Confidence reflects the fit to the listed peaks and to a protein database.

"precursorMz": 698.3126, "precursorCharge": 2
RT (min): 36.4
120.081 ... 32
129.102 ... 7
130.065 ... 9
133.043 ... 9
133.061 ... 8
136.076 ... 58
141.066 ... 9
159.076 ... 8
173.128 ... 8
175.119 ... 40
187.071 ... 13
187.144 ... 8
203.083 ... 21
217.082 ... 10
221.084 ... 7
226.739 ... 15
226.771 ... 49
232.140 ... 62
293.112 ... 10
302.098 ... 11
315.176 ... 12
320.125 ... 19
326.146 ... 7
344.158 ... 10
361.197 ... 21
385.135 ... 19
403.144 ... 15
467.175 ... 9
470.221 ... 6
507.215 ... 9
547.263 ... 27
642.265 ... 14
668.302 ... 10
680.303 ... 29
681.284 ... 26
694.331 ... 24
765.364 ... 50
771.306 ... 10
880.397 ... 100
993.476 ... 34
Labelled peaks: 120.081 is imm. F, 159.076 is a2, 175.119 is y1, 187.071 is b2, 217.082 is int. DT, 302.098 is b3, 361.197 is y2, 385.135 is b4-H2O, 403.144 is b4, 547.263 is y4, 694.331 is y5, 765.364 is y6, 880.397 is y7, 993.476 is y8
Possible identities:
  ADDTLDAFGEWR | high
Mods: none
Molecular formula: C61H86N16O22
Precursor mass error: +0.3 ppm
Backbone bonds with an ion: 9 of 11
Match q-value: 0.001
Cleavage: one end was not made by the enzyme

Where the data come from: The sample: material: venom (pooled per species); extract: in-solution tryptic digest (FASP); setting: wild-caught, Amazon rainforest. Protease used: trypsin. Note that the instrument was Orbitrap Exploris 480.